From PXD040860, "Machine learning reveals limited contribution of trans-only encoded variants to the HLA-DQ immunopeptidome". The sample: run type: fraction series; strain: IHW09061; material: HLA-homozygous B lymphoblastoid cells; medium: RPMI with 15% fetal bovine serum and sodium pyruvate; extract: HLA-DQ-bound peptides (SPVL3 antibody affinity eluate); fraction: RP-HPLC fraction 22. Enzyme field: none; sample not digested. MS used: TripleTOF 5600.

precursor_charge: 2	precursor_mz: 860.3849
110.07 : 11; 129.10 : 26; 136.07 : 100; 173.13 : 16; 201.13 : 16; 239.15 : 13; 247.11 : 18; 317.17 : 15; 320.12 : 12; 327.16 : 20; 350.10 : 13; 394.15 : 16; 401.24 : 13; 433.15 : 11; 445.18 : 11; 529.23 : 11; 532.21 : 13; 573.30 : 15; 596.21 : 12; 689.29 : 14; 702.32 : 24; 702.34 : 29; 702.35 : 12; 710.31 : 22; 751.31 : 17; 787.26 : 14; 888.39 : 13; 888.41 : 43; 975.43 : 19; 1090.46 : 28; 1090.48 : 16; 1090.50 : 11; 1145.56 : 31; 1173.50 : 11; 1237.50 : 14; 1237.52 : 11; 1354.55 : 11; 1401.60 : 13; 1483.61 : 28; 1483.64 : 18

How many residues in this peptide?
It contains 14 residues.

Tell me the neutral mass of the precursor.
1718.755 Da, the result of (m/z minus 1.00728) times 2.

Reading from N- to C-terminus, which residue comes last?
It is threonine (T).

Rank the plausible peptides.
KSEVEEWSDM[+15.9949]YTVT
Match probability: 0.99

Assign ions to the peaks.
[(136.07, "immonium Y"), (317.17, "a3"), (327.16, "b3-H2O"), (350.10, "int. SDM[+15.9949]"), (532.21, "int. EEWS"), (573.30, "b5"), (702.32, "b6"), (751.31, "b12 2+"), (888.41, "b7"), (975.43, "b8"), (1090.46, "b9"), (1173.50, "b10-CH4SO"), (1237.50, "b10"), (1483.61, "b12-H2O")]

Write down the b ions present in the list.
b5, b6, b7, b8, b9, b10 and b12.